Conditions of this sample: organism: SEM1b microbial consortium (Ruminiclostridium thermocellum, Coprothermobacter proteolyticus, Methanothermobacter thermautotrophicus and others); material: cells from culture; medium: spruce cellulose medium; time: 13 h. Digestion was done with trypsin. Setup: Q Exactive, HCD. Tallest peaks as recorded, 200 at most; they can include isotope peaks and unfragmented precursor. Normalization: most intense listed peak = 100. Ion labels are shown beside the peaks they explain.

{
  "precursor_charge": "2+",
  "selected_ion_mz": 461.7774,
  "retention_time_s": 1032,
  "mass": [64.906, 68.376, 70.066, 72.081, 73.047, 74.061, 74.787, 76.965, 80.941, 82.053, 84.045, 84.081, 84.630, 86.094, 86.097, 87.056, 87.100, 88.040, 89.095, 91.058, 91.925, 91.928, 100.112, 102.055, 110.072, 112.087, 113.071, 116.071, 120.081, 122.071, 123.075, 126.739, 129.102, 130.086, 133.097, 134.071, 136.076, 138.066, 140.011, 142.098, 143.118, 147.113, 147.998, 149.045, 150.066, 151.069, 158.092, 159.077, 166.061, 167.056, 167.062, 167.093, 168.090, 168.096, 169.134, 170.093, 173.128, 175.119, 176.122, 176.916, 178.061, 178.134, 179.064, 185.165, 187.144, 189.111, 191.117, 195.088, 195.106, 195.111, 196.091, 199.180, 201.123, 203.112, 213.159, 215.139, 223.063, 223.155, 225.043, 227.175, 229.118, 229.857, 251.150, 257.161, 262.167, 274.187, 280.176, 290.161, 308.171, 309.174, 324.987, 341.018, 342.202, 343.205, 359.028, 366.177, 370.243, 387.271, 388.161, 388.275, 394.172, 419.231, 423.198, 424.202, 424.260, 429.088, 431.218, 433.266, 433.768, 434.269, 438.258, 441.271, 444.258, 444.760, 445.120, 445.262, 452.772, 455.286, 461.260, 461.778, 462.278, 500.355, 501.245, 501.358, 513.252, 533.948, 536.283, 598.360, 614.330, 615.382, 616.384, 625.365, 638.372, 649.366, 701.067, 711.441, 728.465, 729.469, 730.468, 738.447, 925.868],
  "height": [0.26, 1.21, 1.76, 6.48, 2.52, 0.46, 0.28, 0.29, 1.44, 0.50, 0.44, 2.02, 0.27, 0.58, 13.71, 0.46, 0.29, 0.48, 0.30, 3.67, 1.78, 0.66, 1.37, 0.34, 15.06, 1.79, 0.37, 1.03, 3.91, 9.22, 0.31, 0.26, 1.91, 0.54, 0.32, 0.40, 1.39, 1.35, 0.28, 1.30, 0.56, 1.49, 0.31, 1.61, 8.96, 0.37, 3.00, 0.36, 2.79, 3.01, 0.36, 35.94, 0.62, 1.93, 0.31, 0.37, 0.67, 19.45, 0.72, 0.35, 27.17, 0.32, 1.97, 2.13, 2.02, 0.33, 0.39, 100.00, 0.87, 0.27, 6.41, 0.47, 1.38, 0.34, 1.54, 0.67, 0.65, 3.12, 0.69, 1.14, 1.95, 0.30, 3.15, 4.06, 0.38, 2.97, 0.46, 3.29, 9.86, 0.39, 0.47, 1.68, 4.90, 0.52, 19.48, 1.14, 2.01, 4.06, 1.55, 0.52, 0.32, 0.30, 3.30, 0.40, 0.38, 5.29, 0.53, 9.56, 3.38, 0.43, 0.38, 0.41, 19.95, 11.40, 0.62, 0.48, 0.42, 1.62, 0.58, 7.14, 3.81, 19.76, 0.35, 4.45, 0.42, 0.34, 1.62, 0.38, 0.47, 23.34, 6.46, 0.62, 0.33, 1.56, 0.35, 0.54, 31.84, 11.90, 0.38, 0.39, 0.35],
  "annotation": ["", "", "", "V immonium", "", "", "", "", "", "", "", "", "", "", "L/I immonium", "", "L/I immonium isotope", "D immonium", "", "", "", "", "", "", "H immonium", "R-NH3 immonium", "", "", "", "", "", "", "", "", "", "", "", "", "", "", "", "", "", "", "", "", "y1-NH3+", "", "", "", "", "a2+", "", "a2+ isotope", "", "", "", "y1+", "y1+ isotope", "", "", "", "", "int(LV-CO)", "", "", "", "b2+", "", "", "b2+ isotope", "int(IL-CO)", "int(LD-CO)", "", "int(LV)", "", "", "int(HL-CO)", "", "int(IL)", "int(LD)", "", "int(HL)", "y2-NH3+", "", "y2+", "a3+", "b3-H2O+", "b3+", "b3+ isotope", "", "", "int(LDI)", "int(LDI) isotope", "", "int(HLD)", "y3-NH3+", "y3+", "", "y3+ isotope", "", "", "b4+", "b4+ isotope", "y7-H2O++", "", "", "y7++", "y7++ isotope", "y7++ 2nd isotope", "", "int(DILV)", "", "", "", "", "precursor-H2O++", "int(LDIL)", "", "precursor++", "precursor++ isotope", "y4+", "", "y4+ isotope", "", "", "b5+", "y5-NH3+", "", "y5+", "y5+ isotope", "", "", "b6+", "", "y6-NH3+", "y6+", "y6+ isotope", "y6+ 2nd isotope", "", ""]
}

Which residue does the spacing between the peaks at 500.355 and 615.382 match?
Measured gap 115.027 versus residue mass 115.027: a match to aspartate (D).

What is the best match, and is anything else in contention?
GHLDILVR (very high, 99%)